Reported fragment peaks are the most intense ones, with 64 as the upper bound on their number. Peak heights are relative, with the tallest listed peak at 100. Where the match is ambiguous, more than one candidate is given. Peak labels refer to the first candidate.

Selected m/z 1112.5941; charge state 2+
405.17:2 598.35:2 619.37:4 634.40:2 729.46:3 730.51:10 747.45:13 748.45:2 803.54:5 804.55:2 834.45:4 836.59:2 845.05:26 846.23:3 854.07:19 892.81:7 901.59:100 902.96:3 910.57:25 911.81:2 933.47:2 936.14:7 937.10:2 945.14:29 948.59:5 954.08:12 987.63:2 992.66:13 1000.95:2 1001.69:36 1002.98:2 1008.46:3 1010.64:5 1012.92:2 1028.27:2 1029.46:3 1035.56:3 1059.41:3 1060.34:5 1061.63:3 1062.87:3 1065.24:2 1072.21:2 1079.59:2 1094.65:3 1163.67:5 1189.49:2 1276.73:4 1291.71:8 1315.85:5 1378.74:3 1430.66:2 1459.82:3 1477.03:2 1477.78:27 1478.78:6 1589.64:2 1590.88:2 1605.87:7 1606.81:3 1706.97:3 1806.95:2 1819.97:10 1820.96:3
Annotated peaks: y3 = 405.17, y5 = 619.37, b3 = 634.40, y6-NH3 or b4-NH3 = 730.51, y6 or b4 = 747.45, b5 = 834.45, y8 = 933.47, b6 = 948.59, b7 = 1035.56, y9 = 1061.63, b8 = 1163.67, y11 = 1276.73, b9 = 1291.71, b10 = 1378.74, y13 or b11 = 1477.78, y14 = 1590.88, b12 = 1605.87, b12 13C = 1606.81, b13 = 1706.97, y16 = 1806.95, b14 = 1819.97, b14 13C = 1820.96
Putative peptide: [+304.2071]-LSELSNSQQSVQTLSLW [0.99]
Chemical formula: C91[13C]7H159N23[15N]2O33
Theoretical neutral mass: 2223.1708 Da
Mass error: +1.3 ppm
Intensity explained: 25%
Bond coverage: 11 of 16
Termini: one end was not made by the enzyme

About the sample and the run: Sample species: Homo sapiens. The sample was digested using trypsin. Fragmentation by CID; spectra measured on Orbitrap Eclipse. MS2 resolution: low (0.5 m/z tolerance).